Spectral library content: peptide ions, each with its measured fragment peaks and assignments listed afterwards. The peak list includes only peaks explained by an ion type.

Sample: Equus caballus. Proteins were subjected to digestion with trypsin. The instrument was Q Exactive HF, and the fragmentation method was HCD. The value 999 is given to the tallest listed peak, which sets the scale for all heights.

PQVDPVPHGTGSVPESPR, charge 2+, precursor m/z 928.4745
169.135 20 internal PV-CO
175.118 18 y1
197.127 15 internal PV
198.124 38 a2
226.119 275 b2
235.120 30 internal PH
272.172 35 y2
312.156 26 internal VDP
325.188 142 b3
343.163 23 internal QVD
359.205 89 y3
423.189 32 b4-NH3
440.216 446 b4
537.269 85 b5
562.282 20 y11++
585.301 174 y5
601.800 77 y12-H2O++
608.342 82 a6
610.807 260 y12++
636.336 240 b6
684.364 18 y6
708.867 228 y14++
733.385 13 b7
766.381 52 y15++
815.916 47 y16++
828.423 52 y8
870.447 46 b8
879.938 27 y17++
919.469 91 p-H2O++
986.493 163 y10
1123.549 61 y11
1172.573 15 b12
1220.606 999 y12
1243.641 18 a13
1271.644 74 b13
1319.671 28 y13
1416.728 424 y14
1497.746 33 b15
1514.717 13 y15-NH3
1531.758 88 y15
1630.823 51 y16
Reliability: confident, 99%

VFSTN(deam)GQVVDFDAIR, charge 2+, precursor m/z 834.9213
120.082 782 immonium F
161.093 72 internal ST-CO
171.077 92 internal ST-H2O
175.120 244 y1
186.088 43 internal GQ
189.088 81 internal ST
219.150 999 a2
228.135 41 internal QV
235.108 115 internal FS
247.145 614 b2
288.204 62 y2
301.116 157 internal N(deam)GQ
316.168 153 b3-H2O
334.178 165 b3
359.242 329 y3
400.185 96 internal N(deam)GQV
402.163 59 internal TN(deam)GQ
417.216 104 b4-H2O
474.271 129 y4
621.339 524 y5
668.335 130 y12++
702.844 38 y13-H2O++
717.326 40 b7-H2O
736.365 784 y6
934.503 713 y8
1045.538 90 y9-NH3
1062.563 234 y9
1119.584 553 y10
1216.604 57 y11-H2O
1217.589 86 y11-NH3
1234.613 940 y11
1317.646 38 y12-H2O
1335.663 275 y12
1404.675 91 y13-H2O
1422.694 645 y13
Reliability: confident, 99%

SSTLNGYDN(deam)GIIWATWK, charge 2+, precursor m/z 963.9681
136.076 319 immonium Y
147.114 221 y1
157.062 73 b2-H2O
159.093 243 immonium W
171.114 129 internal GI
187.145 251 internal TL-CO
197.130 103 internal TL-H2O
215.140 166 internal TL
228.135 105 internal LN
258.110 999 b3-H2O
276.120 369 b3
286.140 94 internal N(deam)GI
288.136 76 internal TW
311.173 71 internal TLN-H2O
329.185 76 internal TLN
333.194 330 y2
361.211 84 a4
371.194 281 b4-H2O
389.203 83 b4
434.242 451 y3
486.225 109 b5-NH3
487.274 87 y4-H2O
505.281 597 y4
543.243 196 b6-NH3
691.360 965 y5
804.446 463 y6
974.553 448 y8
1089.579 597 y9
1186.602 91 y10-H2O
1204.606 804 y10
1367.671 258 y11
1406.684 81 y12-H2O
1424.692 670 y12
1520.726 72 y13-H2O
1521.709 154 y13-NH3
1538.736 529 y13
Reliability: confident, 99%